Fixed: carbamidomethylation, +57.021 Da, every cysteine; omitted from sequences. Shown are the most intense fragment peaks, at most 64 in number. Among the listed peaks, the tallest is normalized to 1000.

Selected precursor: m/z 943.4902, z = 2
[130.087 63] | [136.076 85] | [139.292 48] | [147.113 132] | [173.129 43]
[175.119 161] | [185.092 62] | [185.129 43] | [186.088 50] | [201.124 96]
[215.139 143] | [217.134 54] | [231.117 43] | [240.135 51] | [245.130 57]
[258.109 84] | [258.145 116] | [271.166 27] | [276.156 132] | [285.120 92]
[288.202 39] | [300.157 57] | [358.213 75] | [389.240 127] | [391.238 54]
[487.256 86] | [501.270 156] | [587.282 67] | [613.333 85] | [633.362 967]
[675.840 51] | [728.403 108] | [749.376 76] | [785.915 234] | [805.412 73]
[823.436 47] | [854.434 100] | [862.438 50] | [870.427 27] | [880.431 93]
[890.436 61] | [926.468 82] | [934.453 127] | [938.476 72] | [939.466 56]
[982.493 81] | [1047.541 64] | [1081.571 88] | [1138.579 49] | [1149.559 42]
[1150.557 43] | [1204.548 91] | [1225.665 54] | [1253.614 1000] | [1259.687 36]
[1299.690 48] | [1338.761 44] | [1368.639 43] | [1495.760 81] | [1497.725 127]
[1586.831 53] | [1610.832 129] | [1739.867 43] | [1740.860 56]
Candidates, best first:
1) SLDDRPAVQVGDPFLEK 65%
2) SIDDRPAVQVGDPFLEK 30%
I/L variants: identical fragment masses.
Fragment annotation for the leading candidate:
| m/z | ion |
|---|---|
| 130.087 | y1-NH3 |
| 147.113 | y1 |
| 173.129 | a2 |
| 201.124 | b2 |
| 217.134 | int(PF-CO) |
| 245.130 | int(PF) |
| 258.145 | y2-H2O |
| 276.156 | y2 |
| 358.213 | int(PFL) |
| 389.240 | y3 |
| 487.256 | int(PFLE) |
| 587.282 | b5 |
| 633.362 | y5 |
| 675.840 | b13++ |
| 728.403 | y13++ |
| 749.376 | b14++ |
| 785.915 | y14++ |
| 805.412 | y7 |
| 854.434 | b8 |
| 870.427 | b16++ |
| 982.493 | b9 |
| 1081.571 | b10 |
| 1138.579 | b11 |
| 1253.614 | b12 |
| 1299.690 | y12 |
| 1497.725 | b14 |
| 1610.832 | b15 |
| 1739.867 | b16 |
| 1740.860 | b16 isotope |

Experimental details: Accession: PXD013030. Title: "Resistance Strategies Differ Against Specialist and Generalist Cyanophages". Experimental condition: organism: Synechococcus; treatment: cyanophage infection. Cleaved with trypsin. Fragment spectra were generated by HCD and measured on Q Exactive.